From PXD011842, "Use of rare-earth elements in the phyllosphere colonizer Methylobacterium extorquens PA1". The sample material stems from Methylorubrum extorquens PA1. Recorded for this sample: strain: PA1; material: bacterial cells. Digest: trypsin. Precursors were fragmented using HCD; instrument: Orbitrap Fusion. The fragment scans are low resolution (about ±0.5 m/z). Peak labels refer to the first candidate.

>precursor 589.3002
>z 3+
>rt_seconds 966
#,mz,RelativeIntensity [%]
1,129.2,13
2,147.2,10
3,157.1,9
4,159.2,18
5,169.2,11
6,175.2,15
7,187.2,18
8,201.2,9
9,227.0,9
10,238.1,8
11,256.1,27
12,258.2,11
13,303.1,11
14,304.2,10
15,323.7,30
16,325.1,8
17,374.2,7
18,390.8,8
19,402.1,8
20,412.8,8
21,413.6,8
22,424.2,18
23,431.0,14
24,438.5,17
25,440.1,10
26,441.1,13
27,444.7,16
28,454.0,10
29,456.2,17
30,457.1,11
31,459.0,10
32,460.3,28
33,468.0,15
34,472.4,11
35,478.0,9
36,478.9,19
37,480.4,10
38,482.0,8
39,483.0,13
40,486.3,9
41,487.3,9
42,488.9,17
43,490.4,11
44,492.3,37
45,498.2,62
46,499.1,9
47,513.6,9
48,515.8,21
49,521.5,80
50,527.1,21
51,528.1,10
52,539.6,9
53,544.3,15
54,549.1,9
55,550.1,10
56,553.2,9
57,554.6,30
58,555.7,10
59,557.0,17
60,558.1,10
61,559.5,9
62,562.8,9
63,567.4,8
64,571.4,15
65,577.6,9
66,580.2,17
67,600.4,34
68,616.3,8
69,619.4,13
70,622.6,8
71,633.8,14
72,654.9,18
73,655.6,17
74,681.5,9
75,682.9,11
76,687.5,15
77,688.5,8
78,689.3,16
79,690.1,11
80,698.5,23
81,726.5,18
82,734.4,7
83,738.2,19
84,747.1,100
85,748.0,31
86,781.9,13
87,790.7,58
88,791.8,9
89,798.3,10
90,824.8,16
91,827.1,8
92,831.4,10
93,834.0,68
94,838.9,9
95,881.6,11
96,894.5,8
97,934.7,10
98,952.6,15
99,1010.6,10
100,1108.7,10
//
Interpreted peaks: y1 at 147.2, y2 at 303.1, y5 at 600.4, y6 at 687.5, y7²⁺ at 412.8, y8 at 881.6, y10 at 1108.7, y10²⁺ at 554.6, y11²⁺ at 619.4, y12²⁺ at 654.9, y13²⁺ at 698.5, y14²⁺ at 747.1, y14³⁺ at 498.2, y15²⁺ at 790.7, y16²⁺ at 834.0, b2 at 187.2, y6 iso1 at 688.5
Peptide candidates:
1) VSSPSAEVQGHSPAERK	0.99
Chemical formula: C73H120N24O27
Calculated monoisotopic mass: 1764.8755 Da
Error: +1.9 ppm
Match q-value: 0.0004
Precursor neutral mass: 1764.879 Da
Stretches of unproven order: V8-Q9, P13-E15